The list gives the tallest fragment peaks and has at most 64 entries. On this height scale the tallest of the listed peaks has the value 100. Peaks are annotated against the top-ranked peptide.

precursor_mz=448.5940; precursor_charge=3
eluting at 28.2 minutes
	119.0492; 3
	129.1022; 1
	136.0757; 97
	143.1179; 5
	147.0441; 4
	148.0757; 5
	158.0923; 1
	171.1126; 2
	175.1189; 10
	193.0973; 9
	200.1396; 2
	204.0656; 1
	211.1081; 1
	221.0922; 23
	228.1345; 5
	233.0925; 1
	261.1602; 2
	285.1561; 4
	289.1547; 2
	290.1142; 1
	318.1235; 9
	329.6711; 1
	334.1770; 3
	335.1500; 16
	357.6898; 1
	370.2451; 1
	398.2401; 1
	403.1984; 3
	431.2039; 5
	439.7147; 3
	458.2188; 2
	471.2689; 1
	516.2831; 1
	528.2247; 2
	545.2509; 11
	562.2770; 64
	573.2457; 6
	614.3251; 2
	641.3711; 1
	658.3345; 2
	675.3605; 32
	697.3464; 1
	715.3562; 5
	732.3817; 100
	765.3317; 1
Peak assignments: 158.0923 [y1-NH3] | 175.1189 [y1] | 200.1396 [a2] | 211.1081 [b2-NH3] | 228.1345 [b2]
Assignment: VQLNRTKELSR
Conf.: 0.60
Measured neutral mass: 1342.760 Da

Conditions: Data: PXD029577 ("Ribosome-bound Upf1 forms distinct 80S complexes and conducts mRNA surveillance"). Species of origin: Saccharomyces cerevisiae. The study asks when and how the nonsense-mediated mRNA decay factors Upf1, Upf2 and Upf3 associate with ribosomes in yeast. FLAG-tagged wild-type and mutant Upf proteins were immunopurified with their bound ribosomes, and the input and immunopurified ribosome fractions were analysed by mass spectrometry. Biological triplicates of each strain were measured in technical triplicate. Sample details: method: Orbitrap Fusion Lumos, C-terminal FLAG tag dataset. The sample was digested using trypsin.